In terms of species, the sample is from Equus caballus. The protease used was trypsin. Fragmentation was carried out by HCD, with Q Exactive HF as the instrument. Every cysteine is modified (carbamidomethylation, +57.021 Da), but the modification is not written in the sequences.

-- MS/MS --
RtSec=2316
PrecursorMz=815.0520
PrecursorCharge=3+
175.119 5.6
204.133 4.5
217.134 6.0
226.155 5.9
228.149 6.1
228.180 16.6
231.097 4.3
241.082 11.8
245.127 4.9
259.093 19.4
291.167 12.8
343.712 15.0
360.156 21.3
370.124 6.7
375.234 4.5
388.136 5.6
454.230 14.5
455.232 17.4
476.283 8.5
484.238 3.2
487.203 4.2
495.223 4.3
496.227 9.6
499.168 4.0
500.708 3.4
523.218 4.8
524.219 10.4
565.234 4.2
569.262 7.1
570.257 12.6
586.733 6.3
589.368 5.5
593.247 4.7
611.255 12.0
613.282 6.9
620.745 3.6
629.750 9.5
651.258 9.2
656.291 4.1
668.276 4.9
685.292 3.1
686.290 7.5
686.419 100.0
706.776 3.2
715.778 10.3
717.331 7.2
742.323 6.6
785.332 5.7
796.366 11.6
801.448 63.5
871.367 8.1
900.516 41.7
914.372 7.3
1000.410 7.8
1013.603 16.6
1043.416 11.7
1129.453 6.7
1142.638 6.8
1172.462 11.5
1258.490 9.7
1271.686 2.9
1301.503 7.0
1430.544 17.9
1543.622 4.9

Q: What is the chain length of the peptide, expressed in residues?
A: It has 21 residues.

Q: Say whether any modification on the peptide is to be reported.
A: No.

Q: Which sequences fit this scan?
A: GDPKEEEEEEEELVDPLTTVR
Confidence in the match: firm

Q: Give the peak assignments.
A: 175.119: y1, 226.155: PK internal, 231.097: EE-CO internal, 241.082: EE-H2O internal, 259.093: EE internal, 343.712: y6++, 370.124: EEE-H2O internal, 375.234: y3, 388.136: EEE internal, 476.283: y4, 484.238: PKEE internal, 586.733: b10++, 589.368: y5, 613.282: PKEEE internal, 651.258: b11++, 656.291: b6, 686.419: y6, 706.776: b12-H2O++, 715.778: b12++, 742.323: PKEEEE internal, 785.332: b7, 801.448: y7, 900.516: y8, 914.372: b8, 1013.603: y9, 1043.416: b9, 1142.638: y10, 1172.462: b10, 1271.686: y11, 1301.503: b11, 1430.544: b12, 1543.622: b13

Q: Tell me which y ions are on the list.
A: y1, y3, y4, y5, y6, y7, y8, y9, y10 and y11.